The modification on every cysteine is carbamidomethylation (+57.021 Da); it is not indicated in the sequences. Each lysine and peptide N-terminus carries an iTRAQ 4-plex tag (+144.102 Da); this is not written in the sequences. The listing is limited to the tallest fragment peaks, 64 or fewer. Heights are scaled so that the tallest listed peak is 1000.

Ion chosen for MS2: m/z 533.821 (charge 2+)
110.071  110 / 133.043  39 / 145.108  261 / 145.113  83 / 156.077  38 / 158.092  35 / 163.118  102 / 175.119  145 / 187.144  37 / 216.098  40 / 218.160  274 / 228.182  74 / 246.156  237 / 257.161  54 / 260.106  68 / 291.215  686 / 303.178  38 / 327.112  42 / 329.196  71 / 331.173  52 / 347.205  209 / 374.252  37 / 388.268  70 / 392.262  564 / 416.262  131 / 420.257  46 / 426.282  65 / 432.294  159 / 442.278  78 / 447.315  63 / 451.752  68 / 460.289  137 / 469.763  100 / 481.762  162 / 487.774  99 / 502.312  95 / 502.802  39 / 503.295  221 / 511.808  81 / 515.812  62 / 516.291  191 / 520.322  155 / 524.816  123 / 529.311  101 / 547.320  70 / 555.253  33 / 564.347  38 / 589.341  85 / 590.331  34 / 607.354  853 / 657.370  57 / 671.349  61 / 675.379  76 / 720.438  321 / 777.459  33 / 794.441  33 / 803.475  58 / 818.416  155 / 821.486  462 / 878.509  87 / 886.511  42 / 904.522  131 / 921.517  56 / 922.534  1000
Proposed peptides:
* TTLSQTK, very high
Chemical formula: C40[13C]6H83N11[15N]2O15; Matched intensity: 59%; Cleavages seen: 6 of 6; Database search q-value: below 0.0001; Neutral mass: 1065.627 Da; Order not shown by the fragments: none
Explained peaks:
291.215 → y1
392.262 → y2
520.322 → y3
607.354 → y4
720.438 → y5
821.486 → y6
246.156 → b1
347.205 → b2
460.289 → b3
547.320 → b4
675.379 → b5
374.252 → y2-H2O
502.312 → y3-H2O
503.295 → y3-NH3
589.341 → y4-H2O
590.331 → y4-NH3
803.475 → y6-H2O
329.196 → b2-H2O
442.278 → b3-H2O
529.311 → b4-H2O
657.370 → b5-H2O
218.160 → a1
432.294 → a3
524.816 → parent-H2O++
216.098 → internal-SQ
145.108 → whole tag

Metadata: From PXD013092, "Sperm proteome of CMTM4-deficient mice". The sample originates from Mus musculus. Proteins were subjected to digestion with trypsin. Recorded on Q Exactive.